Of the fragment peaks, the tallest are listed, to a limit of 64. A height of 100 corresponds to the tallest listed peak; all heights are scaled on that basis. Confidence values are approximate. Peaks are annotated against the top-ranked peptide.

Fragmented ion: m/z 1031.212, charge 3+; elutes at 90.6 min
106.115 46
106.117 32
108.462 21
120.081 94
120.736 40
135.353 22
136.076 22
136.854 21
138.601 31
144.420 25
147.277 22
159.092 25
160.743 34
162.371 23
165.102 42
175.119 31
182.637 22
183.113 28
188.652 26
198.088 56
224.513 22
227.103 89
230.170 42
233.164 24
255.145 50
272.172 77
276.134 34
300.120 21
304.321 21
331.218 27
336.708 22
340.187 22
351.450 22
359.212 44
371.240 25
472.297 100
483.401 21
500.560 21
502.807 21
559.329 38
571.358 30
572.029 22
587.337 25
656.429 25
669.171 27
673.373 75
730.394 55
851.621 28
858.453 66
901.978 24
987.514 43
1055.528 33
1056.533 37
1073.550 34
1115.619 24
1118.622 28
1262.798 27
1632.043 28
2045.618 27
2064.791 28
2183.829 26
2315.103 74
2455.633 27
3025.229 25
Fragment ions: 175.119 (y1 +R) | 272.172 (y2 +P) | 371.240 (y3 +V) | 571.358 (y5 +SI) | 359.212 (b1 +[TMT6plex]-E) | 472.297 (b2 +L) | 559.329 (b3 +S) | 673.373 (b4 +N) | 730.394 (b5 +G) | 858.453 (b6 +Q) | 1073.550 (b8 +QS) | 255.145 (y2-NH3) | 1055.528 (b8-H2O) | 331.218 (a1) | 340.187 (PEI internal) | 120.081 (Imm-F) | 136.076 (Imm-Y) | 230.170 (whole tag) | 1056.533 (b8-H2O isotope)
Match: [TMT6plex]-ELSNGQQSLLFQVDYPEITESIVPR
How sure: probable
Modifications: a TMT 6/10/11-plex tag on the N-terminus; Molecular formula: C135[13C]4H220N33[15N]O45; Bond coverage: 11 of 24; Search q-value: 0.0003; Protein match: Splicing factor 3A subunit 2 (Sf3a2, Q9VU15); Protein's organism: Drosophila melanogaster

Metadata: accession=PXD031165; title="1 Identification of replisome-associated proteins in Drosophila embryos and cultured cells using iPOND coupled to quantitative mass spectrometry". Biological source: Drosophila melanogaster. Recorded for this sample: material: whole embryos; time: 3-5 h after egg laying (post-MZT); extract: iPOND streptavidin pull-down of EdU-labelled nascent chromatin; multiplexed conditions: EdU pulse and thymidine chase replicates. Digestion: trypsin. MS/MS fragmentation: HCD.